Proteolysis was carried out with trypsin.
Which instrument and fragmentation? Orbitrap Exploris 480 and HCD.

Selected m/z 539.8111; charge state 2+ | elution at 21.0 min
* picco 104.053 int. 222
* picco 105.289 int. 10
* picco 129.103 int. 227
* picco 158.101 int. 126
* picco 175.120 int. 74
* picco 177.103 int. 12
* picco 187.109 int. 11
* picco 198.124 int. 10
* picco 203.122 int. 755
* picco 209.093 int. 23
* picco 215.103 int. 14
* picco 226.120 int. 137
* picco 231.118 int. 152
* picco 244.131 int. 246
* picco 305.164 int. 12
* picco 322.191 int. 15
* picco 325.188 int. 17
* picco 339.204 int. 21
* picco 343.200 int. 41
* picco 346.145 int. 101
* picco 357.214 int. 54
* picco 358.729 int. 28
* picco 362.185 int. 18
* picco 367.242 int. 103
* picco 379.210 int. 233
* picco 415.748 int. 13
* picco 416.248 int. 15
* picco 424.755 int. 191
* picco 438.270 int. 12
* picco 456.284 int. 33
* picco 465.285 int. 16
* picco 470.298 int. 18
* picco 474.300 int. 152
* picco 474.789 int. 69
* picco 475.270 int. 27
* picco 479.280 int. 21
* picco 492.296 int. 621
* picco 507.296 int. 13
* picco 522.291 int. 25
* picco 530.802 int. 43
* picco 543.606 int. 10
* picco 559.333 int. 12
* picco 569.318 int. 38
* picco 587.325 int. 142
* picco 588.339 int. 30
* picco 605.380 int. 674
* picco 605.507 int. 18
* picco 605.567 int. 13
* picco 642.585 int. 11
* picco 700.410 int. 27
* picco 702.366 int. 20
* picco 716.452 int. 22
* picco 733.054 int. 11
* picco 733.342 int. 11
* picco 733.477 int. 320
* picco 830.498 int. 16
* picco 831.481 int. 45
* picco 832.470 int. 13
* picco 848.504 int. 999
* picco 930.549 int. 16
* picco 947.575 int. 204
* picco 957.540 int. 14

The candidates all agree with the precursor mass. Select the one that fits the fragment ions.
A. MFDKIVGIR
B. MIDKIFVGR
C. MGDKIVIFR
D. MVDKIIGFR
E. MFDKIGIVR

D (MVDKIIGFR). Tally of matched b and y ions: 2 for A, 2 for B, 4 for C, 14 for D and 2 for E.

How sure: high, 99%
Annotation: [(175.12, "y(1)"), (322.19, "y(2)"), (379.21, "y(3)"), (492.30, "y(4)"), (605.38, "y(5)"), (733.48, "y(6)"), (367.24, "y(6)++"), (848.50, "y(7)"), (424.76, "y(7)++"), (947.58, "y(8)"), (231.12, "b(2)"), (346.15, "b(3)"), (587.33, "b(5)"), (700.41, "b(6)"), (305.16, "y(2)-NH3"), (362.19, "y(3)-NH3"), (475.27, "y(4)-NH3"), (716.45, "y(6)-NH3"), (358.73, "y(6)-NH3++"), (830.50, "y(7)-H2O"), (831.48, "y(7)-NH3"), (415.75, "y(7)-H2O++"), (930.55, "y(8)-NH3"), (465.29, "y(8)-H2O++"), (569.32, "b(5)-H2O"), (203.12, "a(2)"), (559.33, "a(5)"), (530.80, "prec-H2O++"), (187.11, "VD-CO internal"), (215.10, "VD internal"), (244.13, "DK internal"), (343.20, "VDK internal"), (357.21, "DKI internal"), (456.28, "VDKI internal"), (470.30, "DKII internal"), (104.05, "Imm-M")]